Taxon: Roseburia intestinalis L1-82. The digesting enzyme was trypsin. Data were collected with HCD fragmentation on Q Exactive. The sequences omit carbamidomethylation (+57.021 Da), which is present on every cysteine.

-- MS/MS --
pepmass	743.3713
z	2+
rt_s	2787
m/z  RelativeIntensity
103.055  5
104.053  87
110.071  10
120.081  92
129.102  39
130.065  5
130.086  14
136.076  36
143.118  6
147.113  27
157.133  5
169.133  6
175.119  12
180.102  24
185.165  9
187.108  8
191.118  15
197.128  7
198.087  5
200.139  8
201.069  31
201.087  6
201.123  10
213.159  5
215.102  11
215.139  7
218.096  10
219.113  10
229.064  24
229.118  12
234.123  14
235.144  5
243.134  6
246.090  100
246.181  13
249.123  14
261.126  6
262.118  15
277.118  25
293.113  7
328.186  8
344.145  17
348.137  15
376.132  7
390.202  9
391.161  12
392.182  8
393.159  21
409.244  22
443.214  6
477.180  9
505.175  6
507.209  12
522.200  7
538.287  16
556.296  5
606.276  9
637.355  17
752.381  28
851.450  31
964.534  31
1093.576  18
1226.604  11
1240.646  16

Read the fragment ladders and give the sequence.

A precursor at m/z 743.3713 with charge 2+ means a neutral mass of 1484.728 Da.

y series, C-terminal end first, starting from the mass of water plus a proton (19.018):
y1 147.113: +128.095 = K
y2 246.181: +99.068 = V
y3 409.244: +163.063 = Y
y4 538.287: +129.043 = E
y5 637.355: +99.068 = V
y6 752.381: +115.026 = D
y7 851.450: +99.069 = V
y8 964.534: +113.084 = L/I
y9 1093.576: +129.042 = E
y10 1240.646: +147.070 = F
Going from the last y ion to the whole peptide (MH+): 245.09 = possibly M + N

b series, N-terminal residue first, counted from a proton (1.007):
b2 246.090: +245.083 = possibly M + N
b3 393.159: +147.069 = F
b4 522.200: +129.041 = E

From these steps alone: [245.083 Da]FELVDVEYVK. Leu and Ile weigh the same, so both are written L.

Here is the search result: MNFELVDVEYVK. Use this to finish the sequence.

245.083: MN, 245.083 by calculation
The whole peptide comes to 1484.722 Da, against 1484.728 measured.

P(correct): 99%
Interpreted peaks: [(104.05, "M immonium"), (120.08, "F immonium"), (129.10, "y1-18"), (130.09, "y1-17"), (136.08, "Y immonium"), (147.11, "y1"), (185.17, "internal-LV-28"), (187.11, "internal-VD-28"), (201.12, "internal-VE-28"), (213.16, "internal-LV"), (215.10, "internal-VD"), (215.14, "internal-EL-28"), (218.10, "a2"), (229.06, "b2-17"), (229.12, "internal-VE"), (234.12, "internal-NF-28"), (243.13, "internal-EL"), (246.09, "b2"), (246.18, "y2"), (249.12, "internal-FE-28"), (262.12, "internal-NF"), (277.12, "internal-FE"), (293.11, "internal-EY"), (328.19, "internal-LVD"), (344.15, "internal-DVE"), (376.13, "b3-17"), (390.20, "internal-FEL"), (391.16, "internal-NFE"), (392.18, "internal-VEY"), (393.16, "b3"), (409.24, "y3"), (443.21, "internal-VDVE"), (505.18, "b4-17"), (507.21, "internal-DVEY"), (522.20, "b4"), (538.29, "y4"), (637.36, "y5"), (752.38, "y6"), (851.45, "y7"), (964.53, "y8"), (1093.58, "y9"), (1240.65, "y10")]